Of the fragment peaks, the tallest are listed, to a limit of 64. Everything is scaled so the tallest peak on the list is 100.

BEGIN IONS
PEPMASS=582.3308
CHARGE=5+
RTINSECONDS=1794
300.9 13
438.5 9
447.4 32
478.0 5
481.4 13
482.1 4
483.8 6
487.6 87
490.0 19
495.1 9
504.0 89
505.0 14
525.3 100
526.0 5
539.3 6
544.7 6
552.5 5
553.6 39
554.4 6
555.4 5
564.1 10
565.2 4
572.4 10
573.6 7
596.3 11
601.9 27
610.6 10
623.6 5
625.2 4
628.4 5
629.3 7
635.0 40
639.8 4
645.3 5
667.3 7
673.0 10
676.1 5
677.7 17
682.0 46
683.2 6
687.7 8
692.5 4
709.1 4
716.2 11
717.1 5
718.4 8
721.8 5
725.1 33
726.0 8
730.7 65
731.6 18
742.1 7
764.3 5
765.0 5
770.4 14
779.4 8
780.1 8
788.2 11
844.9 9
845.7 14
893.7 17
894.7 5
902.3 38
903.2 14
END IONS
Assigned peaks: y5(2+) 300.9 | y11(2+) 682.0 | y12(2+) 730.7 | y13(2+) 788.2 | y15(2+) 902.3 | y16(3+) 635.0 | b6 692.5 | b7 779.4 | b8(2+) 447.4 | b9(2+) 504.0 | b10(2+) 553.6 | b11(2+) 610.6 | b13(2+) 725.1 | y4 or y12(3+) 487.6 | b8 or y15-17(2+) 893.7
Assignment: AHRLTLSNLVNNDPNYKIEDLKVIK, probability 99%
Modifications: none
Calculated mass: 2906.5978 Da
Error: +6.8 ppm
Explained intensity: 52%
Bonds covered: 10 of 24
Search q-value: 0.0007
From protein: Putative P216 surface protein (MHJ_0493, Q4A9J2)
Position in protein: 1295-1319
Order not fixed by the main ion series: A1-L6, N15-D20, L21-K25

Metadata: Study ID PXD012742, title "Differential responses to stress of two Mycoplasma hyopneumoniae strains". Species listed for the study: Mesomycoplasma hyopneumoniae J and Mesomycoplasma hyopneumoniae 7448. Conditions of this sample: strain: 7448; treatment: control (no stress). Proteins were proteolysed with trypsin. Instrument and fragmentation method: LTQ Orbitrap Elite, CID. Fragment masses are of low resolution, good to about 0.5 m/z.